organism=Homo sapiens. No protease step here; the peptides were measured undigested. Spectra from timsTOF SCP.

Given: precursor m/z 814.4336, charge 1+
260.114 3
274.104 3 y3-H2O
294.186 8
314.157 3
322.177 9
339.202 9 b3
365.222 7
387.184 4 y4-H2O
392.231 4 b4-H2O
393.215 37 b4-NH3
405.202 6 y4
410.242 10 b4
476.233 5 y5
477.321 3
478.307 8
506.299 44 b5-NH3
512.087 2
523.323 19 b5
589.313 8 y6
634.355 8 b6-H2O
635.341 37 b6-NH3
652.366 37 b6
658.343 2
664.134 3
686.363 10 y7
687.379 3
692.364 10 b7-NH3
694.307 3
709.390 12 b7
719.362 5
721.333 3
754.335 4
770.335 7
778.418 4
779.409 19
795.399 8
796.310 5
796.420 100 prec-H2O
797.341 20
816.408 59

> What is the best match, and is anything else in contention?
QPLALEGS
Probability correct: 99%

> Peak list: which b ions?
b3, b4, b5, b6 and b7.

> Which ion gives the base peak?
m/z 796.420, ion prec-H2O, the whole peptide after loss of water.

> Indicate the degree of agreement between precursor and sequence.
theoretical_mz=814.4305; error=+3.8 ppm.

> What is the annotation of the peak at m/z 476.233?
It is y5 at m/z 476.233: the last 5 residues (ALEGS), charge 1+.